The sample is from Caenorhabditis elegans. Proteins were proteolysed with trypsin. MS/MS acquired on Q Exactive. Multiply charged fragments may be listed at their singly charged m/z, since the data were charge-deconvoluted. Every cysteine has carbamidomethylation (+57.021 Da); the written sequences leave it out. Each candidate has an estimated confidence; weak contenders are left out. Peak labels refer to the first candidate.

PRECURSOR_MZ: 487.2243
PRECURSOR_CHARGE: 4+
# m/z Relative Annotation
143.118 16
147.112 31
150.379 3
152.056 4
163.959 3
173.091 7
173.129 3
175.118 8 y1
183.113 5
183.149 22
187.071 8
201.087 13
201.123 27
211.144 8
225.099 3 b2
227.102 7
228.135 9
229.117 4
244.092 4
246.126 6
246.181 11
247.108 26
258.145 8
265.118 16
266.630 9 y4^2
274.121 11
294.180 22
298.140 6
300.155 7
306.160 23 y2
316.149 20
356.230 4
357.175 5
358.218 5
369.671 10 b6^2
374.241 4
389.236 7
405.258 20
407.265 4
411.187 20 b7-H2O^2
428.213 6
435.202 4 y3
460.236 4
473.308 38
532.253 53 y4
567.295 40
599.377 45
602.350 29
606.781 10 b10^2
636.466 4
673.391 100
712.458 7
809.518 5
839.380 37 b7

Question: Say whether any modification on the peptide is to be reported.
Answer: No reportable modification.

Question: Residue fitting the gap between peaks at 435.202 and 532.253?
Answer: Here the gap is 97.051, a match for proline (P) with its residue mass of 97.053.

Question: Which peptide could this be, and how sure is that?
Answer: HSNYVHTMLEAMPEMR (confidence 0.99)

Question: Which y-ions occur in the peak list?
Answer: y1, y2, y3 and y4.

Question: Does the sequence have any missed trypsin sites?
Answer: No missed sites.

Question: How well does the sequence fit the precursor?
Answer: The theoretical value, m/z 487.2234, yields a relative error of +1.9 ppm.